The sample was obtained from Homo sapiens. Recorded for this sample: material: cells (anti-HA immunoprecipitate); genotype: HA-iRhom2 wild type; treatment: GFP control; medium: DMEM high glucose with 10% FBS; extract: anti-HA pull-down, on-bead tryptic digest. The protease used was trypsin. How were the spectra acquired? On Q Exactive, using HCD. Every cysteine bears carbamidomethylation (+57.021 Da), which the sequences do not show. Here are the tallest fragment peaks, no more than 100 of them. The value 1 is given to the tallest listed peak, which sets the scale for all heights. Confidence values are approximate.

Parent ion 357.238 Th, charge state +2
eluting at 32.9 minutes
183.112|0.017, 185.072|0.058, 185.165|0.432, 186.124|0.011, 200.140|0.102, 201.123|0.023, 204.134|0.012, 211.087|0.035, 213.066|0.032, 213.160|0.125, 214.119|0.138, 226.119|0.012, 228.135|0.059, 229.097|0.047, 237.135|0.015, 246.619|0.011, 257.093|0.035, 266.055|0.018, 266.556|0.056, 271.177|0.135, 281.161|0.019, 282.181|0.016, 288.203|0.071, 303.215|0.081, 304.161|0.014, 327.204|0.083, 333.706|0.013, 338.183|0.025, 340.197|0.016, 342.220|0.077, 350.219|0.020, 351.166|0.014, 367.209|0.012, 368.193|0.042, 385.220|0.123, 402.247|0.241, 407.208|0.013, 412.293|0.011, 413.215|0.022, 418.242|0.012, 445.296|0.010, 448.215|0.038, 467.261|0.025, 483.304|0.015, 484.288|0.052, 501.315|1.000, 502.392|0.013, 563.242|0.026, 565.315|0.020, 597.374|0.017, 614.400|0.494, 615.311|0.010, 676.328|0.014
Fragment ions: y2 = 288.203, y4 = 402.247, y5 = 501.315, y6 = 614.400, b2 = 213.160, y2-NH3 = 271.177, y4-NH3 = 385.220, y5-NH3 = 484.288, y6-NH3 = 597.374, a2 = 185.165, internal VGG = 214.119, internal GGL = 228.135, internal LVGG = 327.204
Call: VLVGGLR (confidence 65%) / something else (confidence 35%)